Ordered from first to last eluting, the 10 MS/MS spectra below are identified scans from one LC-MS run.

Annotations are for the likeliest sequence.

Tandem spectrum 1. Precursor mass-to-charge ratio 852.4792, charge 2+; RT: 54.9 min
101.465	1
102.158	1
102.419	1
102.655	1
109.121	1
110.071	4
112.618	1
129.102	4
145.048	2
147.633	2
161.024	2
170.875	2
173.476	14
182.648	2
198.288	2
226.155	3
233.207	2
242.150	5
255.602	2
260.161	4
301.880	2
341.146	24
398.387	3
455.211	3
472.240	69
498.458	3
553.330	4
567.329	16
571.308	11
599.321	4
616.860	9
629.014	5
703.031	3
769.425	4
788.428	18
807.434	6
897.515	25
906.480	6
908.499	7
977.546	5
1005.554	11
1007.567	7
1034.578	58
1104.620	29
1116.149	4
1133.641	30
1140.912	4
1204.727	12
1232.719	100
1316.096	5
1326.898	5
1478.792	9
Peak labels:
y2 +QL	260.16
y4 +PD	472.24
y5 +V	571.31
y7 +HV	807.43
y9 +AV	977.55
y13	1478.79
y14^2 +P	788.43
b2 +KP	226.16
b8	897.52
b9 +H	1034.58
b10 +V	1133.64
b10^2	567.33
b11 +V	1232.72
b11^2	616.86
y2-H2O	242.15
y4-NH3	455.21
int. PDQ	341.15
int. PPQYI	599.32
Imm-H	110.07
Top hit: KPPQYIAVHVVPDQL
Certainty: very high
Next best: nothing close
Monoisotopic mass: 1702.9406 Da | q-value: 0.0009 | Protein match: Macrophage migration inhibitory factor (MIF, P14174) | Location: 33-47

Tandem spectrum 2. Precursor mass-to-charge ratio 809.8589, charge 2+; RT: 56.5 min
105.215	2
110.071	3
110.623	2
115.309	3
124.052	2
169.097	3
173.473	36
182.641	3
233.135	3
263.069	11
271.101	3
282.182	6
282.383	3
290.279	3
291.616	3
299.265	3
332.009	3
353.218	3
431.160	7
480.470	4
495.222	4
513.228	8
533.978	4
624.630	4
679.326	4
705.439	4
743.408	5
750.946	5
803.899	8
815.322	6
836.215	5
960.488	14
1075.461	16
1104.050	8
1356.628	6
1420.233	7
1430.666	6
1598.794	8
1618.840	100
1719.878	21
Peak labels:
y4	513.23
y9	1075.46
y12 +PAL	1356.63
b2 +M(+15.99)D	263.07
b4 +PA	431.16
y4-H2O	495.22
Imm-H	110.07
Top hit: M(+15.99)DPALAAQYEHDLE
Certainty: high
Next best: nothing close
Monoisotopic mass: 1617.6981 Da | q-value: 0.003 | Protein match: GTP-binding nuclear protein Ran (RAN, P62826) | Location: 189-202

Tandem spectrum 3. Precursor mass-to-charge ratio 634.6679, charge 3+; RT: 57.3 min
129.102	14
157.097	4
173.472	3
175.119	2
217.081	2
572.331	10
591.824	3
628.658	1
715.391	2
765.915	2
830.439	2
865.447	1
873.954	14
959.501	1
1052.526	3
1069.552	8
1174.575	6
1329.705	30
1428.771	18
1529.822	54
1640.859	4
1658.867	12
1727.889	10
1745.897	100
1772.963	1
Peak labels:
y1 +R	175.12
y4 +HLF	572.33
y8	1069.55
y9^2 +L	591.82
y10 +F	1329.71
y11 +V	1428.77
y12 +T	1529.82
y13 +E	1658.87
y14 +S	1745.90
b2 +GV	157.10
b15	1727.89
y8-NH3	1052.53
y13-H2O	1640.86
a2	129.10
prec-H2O^3	628.66
int. SE	217.08
Top hit: GVSETVFLPREDHLFR
Certainty: very high
Next best: nothing close
Monoisotopic mass: 1900.9795 Da | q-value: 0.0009 | Protein match: HLA class II histocompatibility antigen, DR alpha chain (HLA-DRA, P01903) | Location: 156-171

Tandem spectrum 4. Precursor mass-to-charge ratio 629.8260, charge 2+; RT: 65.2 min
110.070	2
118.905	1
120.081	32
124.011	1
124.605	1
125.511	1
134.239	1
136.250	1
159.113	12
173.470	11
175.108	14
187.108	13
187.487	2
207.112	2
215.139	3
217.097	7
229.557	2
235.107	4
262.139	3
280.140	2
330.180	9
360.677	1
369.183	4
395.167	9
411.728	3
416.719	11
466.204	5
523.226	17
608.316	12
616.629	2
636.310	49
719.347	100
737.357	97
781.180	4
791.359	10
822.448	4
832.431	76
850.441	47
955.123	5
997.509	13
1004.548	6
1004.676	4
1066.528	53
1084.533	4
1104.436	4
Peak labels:
y2 +VG	175.11
y3 +S	262.14
b3 +AAH	280.14
b4 +D	395.17
b5 +A	466.20
b6 +G	523.23
b7 +I	636.31
b8 +T	737.36
b8^2	369.18
b9 +I	850.44
b10 +F	997.51
b11 +S	1084.53
b8-H2O	719.35
b9-H2O	832.43
b9-H2O^2	416.72
b11-H2O	1066.53
a7	608.32
a9	822.45
int. SV-CO	159.11
int. SV	187.11
int. FS-CO	207.11
int. IT	215.14
int. FS-H2O	217.10
int. FS	235.11
Imm-H	110.07
Imm-F	120.08
Top hit: AAHDAGITIFSVG
Certainty: very high
Next best: nothing close
Monoisotopic mass: 1257.6354 Da | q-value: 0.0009 | Protein match: Cochlin (COCH, O43405) | Location: 488-500

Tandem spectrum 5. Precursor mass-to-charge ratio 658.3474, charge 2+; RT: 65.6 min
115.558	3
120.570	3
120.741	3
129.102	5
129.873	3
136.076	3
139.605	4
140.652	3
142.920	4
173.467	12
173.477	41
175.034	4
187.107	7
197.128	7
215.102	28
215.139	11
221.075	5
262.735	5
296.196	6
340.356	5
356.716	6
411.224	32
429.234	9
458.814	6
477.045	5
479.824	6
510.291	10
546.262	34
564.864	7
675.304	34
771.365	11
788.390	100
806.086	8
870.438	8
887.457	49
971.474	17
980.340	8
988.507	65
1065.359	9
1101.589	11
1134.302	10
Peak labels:
y5	546.26
y6 +E	675.30
y7 +I	788.39
y8 +V	887.46
y9 +T	988.51
y10 +I	1101.59
b2 +DV	215.10
b4 +IT	429.23
y7-NH3	771.37
y8-NH3	870.44
y9-NH3	971.47
b4-H2O	411.22
b5-H2O	510.29
a2	187.11
int. IT-H2O	197.13
int. IT	215.14
Top hit: DVITVIEGRAEN
Certainty: very high
Next best: nothing close
Monoisotopic mass: 1314.6779 Da | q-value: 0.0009 | Protein match: Activated CDC42 kinase 1 (TNK2, Q07912) | Location: 411-422

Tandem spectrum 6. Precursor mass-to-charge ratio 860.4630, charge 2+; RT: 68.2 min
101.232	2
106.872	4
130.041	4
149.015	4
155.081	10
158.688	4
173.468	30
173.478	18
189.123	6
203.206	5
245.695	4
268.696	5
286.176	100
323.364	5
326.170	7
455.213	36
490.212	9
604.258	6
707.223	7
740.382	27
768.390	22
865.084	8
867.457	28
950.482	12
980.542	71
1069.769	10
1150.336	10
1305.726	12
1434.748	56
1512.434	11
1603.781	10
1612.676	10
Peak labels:
y2 +GL	189.12
y3 +P	286.18
y7	740.38
b2 +GP	155.08
b8	768.39
b9 +V	867.46
b10 +L	980.54
b14	1434.75
int. PEV	326.17
int. PEVE	455.21
Top hit: GPKEGEAVVLPEVEPGL
Certainty: high
Next best: nothing close
Monoisotopic mass: 1718.9091 Da | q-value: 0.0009 | Protein match: Syndecan-1 (SDC1, P18827) | Location: 98-114

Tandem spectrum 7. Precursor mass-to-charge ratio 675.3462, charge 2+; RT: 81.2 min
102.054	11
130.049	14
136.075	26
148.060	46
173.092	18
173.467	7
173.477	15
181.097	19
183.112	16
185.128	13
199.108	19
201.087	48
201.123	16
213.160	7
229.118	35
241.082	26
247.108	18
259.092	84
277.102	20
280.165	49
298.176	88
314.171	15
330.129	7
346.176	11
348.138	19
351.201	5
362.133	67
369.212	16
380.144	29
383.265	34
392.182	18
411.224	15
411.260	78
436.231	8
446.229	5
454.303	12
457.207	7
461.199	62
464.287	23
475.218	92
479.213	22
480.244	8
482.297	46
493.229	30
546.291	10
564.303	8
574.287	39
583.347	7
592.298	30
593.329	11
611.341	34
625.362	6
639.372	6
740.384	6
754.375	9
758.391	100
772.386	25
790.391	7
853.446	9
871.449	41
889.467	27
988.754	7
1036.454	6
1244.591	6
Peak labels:
y1 +E	148.06
y2 +E	277.10
y3 +A	348.14
y7	758.39
b2 +ID	229.12
b3 +Y	392.18
b4 +T	493.23
b5 +V	592.30
b7 +PT	790.39
b8 +V	889.47
y1-H2O	130.05
y2-H2O	259.09
y3-H2O	330.13
y7-H2O	740.38
b4-H2O	475.22
b5-H2O	574.29
b7-H2O	772.39
b8-H2O	871.45
a2	201.12
a5	564.30
int. AE-CO	173.09
int. PT-H2O	181.10
int. IA	185.13
int. PT	199.11
int. AE	201.09
int. VI	213.16
int. TVP-H2O	280.17
int. TVP	298.18
int. IAE	314.17
int. DYT-H2O	362.13
int. DYT	380.14
int. PTVI	411.26
int. DYTV	479.21
int. PTVIA	482.30
int. PTVIAE	611.34
Imm-E	102.05
Imm-Y	136.08
Top hit: IDYTVPTVIAEE
Certainty: very high
Next best: nothing close
Monoisotopic mass: 1348.6762 Da | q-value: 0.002 | Protein match: Transmembrane protein 106B (TMEM106B, Q9NUM4) | Location: 195-206

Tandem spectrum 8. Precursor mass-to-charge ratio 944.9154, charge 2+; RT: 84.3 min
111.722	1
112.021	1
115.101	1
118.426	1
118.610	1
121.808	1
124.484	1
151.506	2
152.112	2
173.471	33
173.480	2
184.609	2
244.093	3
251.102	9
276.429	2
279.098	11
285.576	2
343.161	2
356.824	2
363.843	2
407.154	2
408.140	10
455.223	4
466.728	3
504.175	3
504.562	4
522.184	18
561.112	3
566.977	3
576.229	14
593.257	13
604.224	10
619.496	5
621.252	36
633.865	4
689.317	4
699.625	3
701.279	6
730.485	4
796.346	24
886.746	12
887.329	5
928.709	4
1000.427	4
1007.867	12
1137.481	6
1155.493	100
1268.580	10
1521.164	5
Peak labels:
y4	455.22
y7 +PED	796.35
y10 +PDF	1155.49
y11 +I	1268.58
b2 +DY	279.10
b3 +E	408.14
b4 +N	522.18
b5 +V	621.25
y10-H2O	1137.48
b4-H2O	504.18
b5-NH3	604.22
a2	251.10
a5	593.26
int. EN	244.09
int. ENV	343.16
int. YEN	407.15
int. PDFPED	701.28
Top hit: DYENVIPDFPEDEGIH
Certainty: high
Next best: nothing close
Monoisotopic mass: 1887.8163 Da | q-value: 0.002 | Protein match: B-cell receptor CD22 (CD22, P20273) | Location: 806-821

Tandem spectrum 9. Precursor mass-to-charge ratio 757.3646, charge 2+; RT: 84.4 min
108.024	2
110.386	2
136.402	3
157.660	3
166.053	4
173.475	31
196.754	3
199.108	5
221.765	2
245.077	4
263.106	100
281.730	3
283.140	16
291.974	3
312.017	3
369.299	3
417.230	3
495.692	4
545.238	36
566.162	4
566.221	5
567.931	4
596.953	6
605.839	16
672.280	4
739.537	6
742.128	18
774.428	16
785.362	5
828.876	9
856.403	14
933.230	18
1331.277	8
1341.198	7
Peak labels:
y1 +M(+15.99)	166.05
y2 +P	263.11
y5 +PGQ	545.24
b2 +DE	245.08
b8	785.36
b9 +A	856.40
y2-CH4SO	199.11
int. PGQ	283.14
Top hit: DEIGLDAAALPGQPM(+15.99)
Certainty: high
Next best: nothing close
Monoisotopic mass: 1512.7130 Da | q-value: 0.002 | Protein match: Amino acid transporter heavy chain SLC3A2 (SLC3A2, P08195) | Location: 470-484

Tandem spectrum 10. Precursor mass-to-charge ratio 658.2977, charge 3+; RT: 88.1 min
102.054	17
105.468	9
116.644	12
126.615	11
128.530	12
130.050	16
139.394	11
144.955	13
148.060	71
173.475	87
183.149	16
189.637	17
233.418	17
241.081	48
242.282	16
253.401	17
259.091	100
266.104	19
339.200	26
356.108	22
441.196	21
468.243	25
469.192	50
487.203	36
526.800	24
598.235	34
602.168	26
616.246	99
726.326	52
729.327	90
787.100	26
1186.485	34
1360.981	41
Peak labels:
y1 +E	148.06
b2 +EE	259.09
b4 +DI	487.20
b5 +E	616.25
b6 +I	729.33
y1-H2O	130.05
b2-H2O	241.08
b3-H2O	356.11
b4-H2O	469.19
b5-H2O	598.24
a1	102.05
int. PIQ	339.20
int. PIQE	468.24
int. PIQEEE	726.33
Top hit: EEDIEIIPIQEEEEEE
Certainty: high
Next best: nothing close
Monoisotopic mass: 1971.8684 Da | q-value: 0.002 | Protein match: B-lymphocyte antigen CD20 (MS4A1, P11836) | Location: 259-274

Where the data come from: The sample material stems from Homo sapiens. Peptides presented by HLA-DQ8 were immunopurified from one EBV-transformed B lymphoblastoid cell line to identify linear, spliced and modified peptides. The design is a single sample split into HPLC fractions, with no comparison between conditions. The sample: material: B lymphoblastoid cells (EBV-transformed), HLA-DQ8 immunopurified peptides; extract: anti-HLA-DQ immunoaffinity, acid elution. These peptides were analyzed without prior protease digestion. Measured on Orbitrap Fusion.